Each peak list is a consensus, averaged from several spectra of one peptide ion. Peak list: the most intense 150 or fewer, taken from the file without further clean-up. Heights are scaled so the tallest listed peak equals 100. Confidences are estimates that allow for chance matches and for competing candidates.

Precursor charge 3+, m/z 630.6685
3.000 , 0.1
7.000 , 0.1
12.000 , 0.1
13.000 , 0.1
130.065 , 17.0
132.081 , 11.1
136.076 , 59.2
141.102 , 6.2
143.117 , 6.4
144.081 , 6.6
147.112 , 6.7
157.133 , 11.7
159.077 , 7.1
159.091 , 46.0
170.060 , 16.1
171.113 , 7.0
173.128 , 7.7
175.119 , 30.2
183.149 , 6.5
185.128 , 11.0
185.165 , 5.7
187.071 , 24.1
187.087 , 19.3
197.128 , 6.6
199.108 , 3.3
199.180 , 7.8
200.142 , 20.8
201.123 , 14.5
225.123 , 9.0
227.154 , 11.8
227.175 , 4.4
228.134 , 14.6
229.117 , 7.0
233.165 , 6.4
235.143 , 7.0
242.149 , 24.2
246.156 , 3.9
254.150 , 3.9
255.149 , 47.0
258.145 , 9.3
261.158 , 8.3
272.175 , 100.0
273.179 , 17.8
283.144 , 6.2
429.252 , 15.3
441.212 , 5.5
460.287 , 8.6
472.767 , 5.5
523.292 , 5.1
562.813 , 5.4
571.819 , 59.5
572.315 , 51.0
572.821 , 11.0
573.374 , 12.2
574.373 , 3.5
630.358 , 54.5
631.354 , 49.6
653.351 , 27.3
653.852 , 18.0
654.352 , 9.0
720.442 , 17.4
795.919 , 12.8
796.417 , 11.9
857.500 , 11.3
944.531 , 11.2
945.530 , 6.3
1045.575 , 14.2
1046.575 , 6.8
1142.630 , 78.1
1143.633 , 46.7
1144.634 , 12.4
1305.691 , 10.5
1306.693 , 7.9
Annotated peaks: 272.18 [a_2], 1142.63 [y_10], 571.82 [y_10++], 136.08 [immonium Y], 572.32 [y_10++ isotope], 1143.63 [y_10 isotope], 159.09 [immonium W], 175.12 [y_1], 653.35 [y_11++], 187.07 [int(GE)], 653.85 [y_11++ isotope], 273.18 [a_2 isotope], 720.44 [y_6], 429.25 [y_7++], 201.12 [int(EV-CO)], 1045.58 [y_9], 795.92 [y_14++], 1144.63 [y_10 2nd isotope], 573.37 [y_5], 796.42 [y_14++ isotope], 157.13 [int(IA-CO)], 857.50 [y_7], 944.53 [y_8], 572.82 [y_10++ 2nd isotope], 185.13 [int(IA)], 1305.69 [y_11], 654.35 [y_11++ 2nd isotope], 460.29 [y_4], 261.16 [int(FL)], 1306.69 [y_11 isotope], 159.08 [int(GE-CO)], 171.11 [int(IG)], 229.12 [int(EV)], 1046.58 [y_9 isotope], 143.12 [int(IG-CO)], 233.17 [int(FL-CO)], 945.53 [y_8 isotope], 472.77 [y_8++], 562.81 [y_10-H2O++], 523.29 [y_9++], 246.16 [y_2], 574.37 [y_5 isotope], 199.11 [int(PT)]
Best match: WIGEVYPTSHFLTIAR
P(correct): 99%
Elemental formula: C90H132N22O23; Monoisotopic mass: 1888.9836 Da; Source protein: Ribosome-associated ATPase (rbbA, P37624); Order not fixed by the main ion series: W1-I2, G3-V5, T13-I14

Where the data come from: The sample analysed here came from Escherichia coli. Fragmentation by HCD.